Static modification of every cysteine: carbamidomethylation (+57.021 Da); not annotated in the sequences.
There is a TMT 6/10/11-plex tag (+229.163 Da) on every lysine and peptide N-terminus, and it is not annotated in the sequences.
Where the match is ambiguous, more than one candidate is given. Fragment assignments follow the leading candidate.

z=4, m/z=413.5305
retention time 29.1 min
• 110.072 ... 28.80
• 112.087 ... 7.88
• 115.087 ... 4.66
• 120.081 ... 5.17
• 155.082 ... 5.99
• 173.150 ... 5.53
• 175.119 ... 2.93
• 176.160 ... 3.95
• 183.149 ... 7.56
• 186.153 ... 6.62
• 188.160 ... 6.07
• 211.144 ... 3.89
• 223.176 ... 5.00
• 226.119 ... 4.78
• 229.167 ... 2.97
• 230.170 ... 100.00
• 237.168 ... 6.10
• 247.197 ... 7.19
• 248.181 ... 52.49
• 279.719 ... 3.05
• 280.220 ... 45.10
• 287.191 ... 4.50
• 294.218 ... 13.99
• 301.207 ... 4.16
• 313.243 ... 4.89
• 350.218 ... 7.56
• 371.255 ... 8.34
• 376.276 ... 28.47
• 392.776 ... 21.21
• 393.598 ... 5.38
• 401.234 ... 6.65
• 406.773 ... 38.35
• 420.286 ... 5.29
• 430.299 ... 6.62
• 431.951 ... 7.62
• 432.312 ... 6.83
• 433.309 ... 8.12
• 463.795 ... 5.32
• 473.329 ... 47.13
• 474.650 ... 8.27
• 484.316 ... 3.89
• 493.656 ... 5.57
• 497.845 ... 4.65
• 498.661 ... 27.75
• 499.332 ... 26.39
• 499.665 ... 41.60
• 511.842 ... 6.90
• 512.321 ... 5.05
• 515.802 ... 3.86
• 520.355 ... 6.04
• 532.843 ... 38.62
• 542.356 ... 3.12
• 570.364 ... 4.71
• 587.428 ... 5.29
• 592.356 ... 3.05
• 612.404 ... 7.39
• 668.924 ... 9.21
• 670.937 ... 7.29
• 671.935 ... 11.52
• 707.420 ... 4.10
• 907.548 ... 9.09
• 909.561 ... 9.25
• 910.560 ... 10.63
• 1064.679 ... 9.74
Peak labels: y(1) (376.276); y(2) (473.329); y(2)^2 (237.168); y(5)^2 (420.286); y(7)^2 (484.316); y(8) (1064.679); y(8)^2 (532.843); b(1) (587.428); b(1)^2 (294.218); b(3)^2 (371.255); b(4)^2 (406.773); b(6)^2 (511.842); b(7)^3 (393.598); y(3)-NH3 (612.404); internal PGA (226.119); internal PGAPLR (592.356); imm. R-NH3 (112.087); whole tag (230.170)
Putative peptide: KPGAPLRPK
Estimated probability: 99%
Alternative assignments: none close
Modified residues: only the fixed ones; Mass error: +0.9 ppm; Bond coverage: 7 of 8; Specificity: one end was not made by the enzyme; Order not fixed by the main ion series: P5-L6

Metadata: The sample is from Mus musculus. Experimental condition: strain: C57BL/6J; material: heart left ventricle. Proteolysis: trypsin. Setup: Q Exactive, HCD.